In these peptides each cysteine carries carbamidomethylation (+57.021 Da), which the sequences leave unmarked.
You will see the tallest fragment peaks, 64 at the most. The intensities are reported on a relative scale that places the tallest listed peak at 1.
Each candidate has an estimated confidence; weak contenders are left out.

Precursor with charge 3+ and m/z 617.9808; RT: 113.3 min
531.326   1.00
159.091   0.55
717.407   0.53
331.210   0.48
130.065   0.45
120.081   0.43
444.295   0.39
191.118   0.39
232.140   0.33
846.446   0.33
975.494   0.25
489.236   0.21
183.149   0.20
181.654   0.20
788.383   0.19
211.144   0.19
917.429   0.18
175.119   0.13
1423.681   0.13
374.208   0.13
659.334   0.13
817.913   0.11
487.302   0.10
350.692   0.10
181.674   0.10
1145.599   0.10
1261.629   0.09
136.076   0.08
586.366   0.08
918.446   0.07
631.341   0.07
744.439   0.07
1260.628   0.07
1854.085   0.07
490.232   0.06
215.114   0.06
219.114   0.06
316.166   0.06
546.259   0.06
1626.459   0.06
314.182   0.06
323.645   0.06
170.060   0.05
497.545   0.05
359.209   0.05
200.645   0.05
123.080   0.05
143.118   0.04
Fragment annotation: 175.119 -> y_1, 232.140 -> y_2, 331.210 -> y_3, 444.295 -> y_4, 531.326 -> y_5, 717.407 -> y_6, 359.209 -> y_6++, 846.446 -> y_7, 975.494 -> y_8, 1145.599 -> y_10, 1260.628 -> y_11, 1423.681 -> y_12, 219.114 -> b_2, 316.166 -> b_3, 215.114 -> y_2-NH3, 314.182 -> y_3-NH3, 350.692 -> y_6-NH3++, 191.118 -> a_2, 183.149 -> internal PL-CO, 211.144 -> internal PL, 374.208 -> internal PLY, 489.236 -> internal PLYD, 546.259 -> internal PLYDG, 120.081 -> imm F, 136.076 -> imm Y, 159.091 -> imm W, 1261.629 -> y_11 13C
Best hit: AFPLYDGLEEWSLVGR [confident]
Mods: none; Formula: C87H126N20O25; Intensity explained: 74%; Bonds covered: 13 of 15; From protein: Serine hydroxymethyltransferase 1 (glyA1, P9WGI9); Organism: Mycobacterium tuberculosis; Precursor neutral mass: 1850.921 Da; Order not shown by the fragments: A1-F2, G7-L8

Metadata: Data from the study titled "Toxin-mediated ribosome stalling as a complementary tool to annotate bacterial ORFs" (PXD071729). Origin (species): Mycobacterium tuberculosis H37Rv. The digest was prepared with trypsin. Acquisition instrument: Orbitrap Eclipse.